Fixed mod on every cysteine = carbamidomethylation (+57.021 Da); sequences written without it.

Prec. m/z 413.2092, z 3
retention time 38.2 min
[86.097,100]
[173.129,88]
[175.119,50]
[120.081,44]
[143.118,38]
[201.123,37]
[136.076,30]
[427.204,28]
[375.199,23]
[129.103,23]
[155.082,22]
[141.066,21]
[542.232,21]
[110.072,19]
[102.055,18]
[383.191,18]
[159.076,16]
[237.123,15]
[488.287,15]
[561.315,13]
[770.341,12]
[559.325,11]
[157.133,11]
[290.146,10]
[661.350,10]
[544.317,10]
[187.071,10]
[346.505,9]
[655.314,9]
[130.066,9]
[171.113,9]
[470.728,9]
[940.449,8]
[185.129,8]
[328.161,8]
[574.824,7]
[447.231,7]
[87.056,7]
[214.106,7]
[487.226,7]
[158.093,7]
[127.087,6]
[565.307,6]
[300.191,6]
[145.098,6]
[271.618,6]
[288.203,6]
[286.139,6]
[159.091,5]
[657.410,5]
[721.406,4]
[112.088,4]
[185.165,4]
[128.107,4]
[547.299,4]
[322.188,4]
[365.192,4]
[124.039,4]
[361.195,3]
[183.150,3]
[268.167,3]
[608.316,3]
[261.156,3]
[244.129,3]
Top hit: SLPGLDIDHDR, 0.99
Chemical formula: C52H84N16O19
Theoretical neutral mass: 1236.6099 Da
Mass error: -3.3 ppm
Precursor neutral mass: 1236.606 Da
Order taken from the database: S1-L2, G4-L5
Assignments:
86.097	imm L/I
173.129	a2
175.119	y1
143.118	int GL-CO
201.123	b2
427.204	y3
155.082	int PG
542.232	y4
110.072	imm H
383.191	int PGLD
770.341	y6
290.146	y2
346.505	y9+++
655.314	y5
171.113	int GL
470.728	y8++
940.449	y8
328.161	y5++
214.106	y3++
158.093	y1-NH3
127.087	int PG-CO
271.618	y4++
286.139	int GLD
112.088	imm R-NH3
268.167	int LPG

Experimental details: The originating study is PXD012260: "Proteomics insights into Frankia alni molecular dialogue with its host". The sample derives from Frankia alni ACN14a. Experimental condition: strain: ACN14a. Digestion of the proteins employed trypsin. Which instrument? Q Exactive.